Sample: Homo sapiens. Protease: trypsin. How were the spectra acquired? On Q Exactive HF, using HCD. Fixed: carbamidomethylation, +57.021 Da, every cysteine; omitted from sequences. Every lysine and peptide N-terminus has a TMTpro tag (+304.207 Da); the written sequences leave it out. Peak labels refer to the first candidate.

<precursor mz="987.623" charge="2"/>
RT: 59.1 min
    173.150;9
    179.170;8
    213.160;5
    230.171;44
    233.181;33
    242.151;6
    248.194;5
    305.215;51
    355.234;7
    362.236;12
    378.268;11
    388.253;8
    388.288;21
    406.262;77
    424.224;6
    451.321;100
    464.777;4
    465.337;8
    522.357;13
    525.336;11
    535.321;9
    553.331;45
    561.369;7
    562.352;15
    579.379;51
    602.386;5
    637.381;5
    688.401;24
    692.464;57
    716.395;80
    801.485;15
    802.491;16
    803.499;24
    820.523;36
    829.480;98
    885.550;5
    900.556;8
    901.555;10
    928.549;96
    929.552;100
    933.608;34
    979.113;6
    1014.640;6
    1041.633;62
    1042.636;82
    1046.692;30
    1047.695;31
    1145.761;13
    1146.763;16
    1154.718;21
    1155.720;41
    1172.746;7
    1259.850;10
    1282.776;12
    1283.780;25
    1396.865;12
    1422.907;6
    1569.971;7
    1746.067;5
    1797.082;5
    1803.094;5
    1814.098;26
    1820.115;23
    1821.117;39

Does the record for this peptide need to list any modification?
No modification to report.

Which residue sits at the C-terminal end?
Lysine, symbol K.

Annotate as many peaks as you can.
y1+	451.321
y2+	579.379
y3+	692.464
y4+	820.523
y5+	933.608
y6+	1046.692
y7+	1145.761
b1+	406.262
b2+	553.331
b3+	716.395
b4+	829.480
b5+	928.549
b6+	1041.633
b7+	1154.718
b8+	1282.776
y2-H2O+	561.369
y2-NH3+	562.352
y4-NH3+	803.499
b2-H2O+	535.321
a1+	378.268
a2+	525.336
a3+	688.401
a4+	801.485
a5+	900.556
prec-NH3++	979.113
internal LV	213.160
internal LQ	242.151
internal LLQ	355.234
internal FYL	424.224
intact tag	305.215
a4+ 13C	802.491
b5+ 13C	929.552
y6+ 13C	1047.695
y7+ 13C	1146.763

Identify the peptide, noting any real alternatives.
TFYLVLLQLQK
Match probability: 99%
Could also be: none close

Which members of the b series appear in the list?
b1, b2, b3, b4, b5, b6, b7 and b8.